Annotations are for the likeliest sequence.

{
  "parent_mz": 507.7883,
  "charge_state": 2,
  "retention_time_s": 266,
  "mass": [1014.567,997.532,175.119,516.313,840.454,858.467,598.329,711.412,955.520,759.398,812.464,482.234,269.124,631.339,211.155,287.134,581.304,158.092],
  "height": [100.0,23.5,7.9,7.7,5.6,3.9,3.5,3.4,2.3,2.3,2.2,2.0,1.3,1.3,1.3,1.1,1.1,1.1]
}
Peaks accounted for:
175.12: y1 +R
516.31: y4 +VIE
631.34: y5 +D
759.40: y6 +Q
858.47: y7 +V
598.33: b5
711.41: b6 +I
840.45: b7 +E
158.09: y1-NH3
287.13: y2-NH3
482.23: b4-NH3
581.30: b5-NH3
812.46: a7
1014.57: precursor
Peptide candidates:
* RVQDVIER [confident, 99%]
Modified residues: none
Chemical formula: C42H75N15O14
Precursor error: +0.3 ppm
Bond coverage: 7 of 7
Order not shown by the fragments: none

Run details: Peptides were produced with trypsin as the protease. The experiment used Orbitrap Fusion Lumos as its mass spectrometer.